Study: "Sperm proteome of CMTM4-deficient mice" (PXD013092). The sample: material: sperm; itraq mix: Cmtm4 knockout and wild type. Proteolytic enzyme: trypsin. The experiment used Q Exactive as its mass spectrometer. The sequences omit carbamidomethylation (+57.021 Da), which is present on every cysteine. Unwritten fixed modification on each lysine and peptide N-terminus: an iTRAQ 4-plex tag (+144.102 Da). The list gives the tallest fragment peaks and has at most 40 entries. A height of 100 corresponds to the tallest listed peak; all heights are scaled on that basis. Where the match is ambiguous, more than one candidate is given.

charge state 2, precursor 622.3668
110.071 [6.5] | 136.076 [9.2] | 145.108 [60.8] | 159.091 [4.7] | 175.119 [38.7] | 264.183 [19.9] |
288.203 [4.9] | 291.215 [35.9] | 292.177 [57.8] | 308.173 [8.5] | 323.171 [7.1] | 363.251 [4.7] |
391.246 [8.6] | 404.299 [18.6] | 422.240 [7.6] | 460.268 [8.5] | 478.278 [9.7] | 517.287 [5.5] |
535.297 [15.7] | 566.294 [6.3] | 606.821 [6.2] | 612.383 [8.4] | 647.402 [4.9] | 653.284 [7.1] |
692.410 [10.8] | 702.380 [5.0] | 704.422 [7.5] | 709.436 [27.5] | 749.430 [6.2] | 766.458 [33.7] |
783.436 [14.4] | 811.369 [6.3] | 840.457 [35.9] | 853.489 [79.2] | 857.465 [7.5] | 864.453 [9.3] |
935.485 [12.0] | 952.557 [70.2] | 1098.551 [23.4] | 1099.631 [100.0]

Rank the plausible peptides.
{"FVSGPPQVIR": "very strong"}

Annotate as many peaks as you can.
tag ion	145.11
y1	175.12
a1	264.18
y2	288.20
b1	292.18
internal PPQ	323.17
a2	363.25
b2	391.25
internal PPQV	422.24
b3-H2O	460.27
b3	478.28
b4-H2O	517.29
b4	535.30
y5	612.38
y6-NH3	692.41
y6	709.44
y7-NH3	749.43
y7	766.46
y8	853.49
b7	857.47
y9	952.56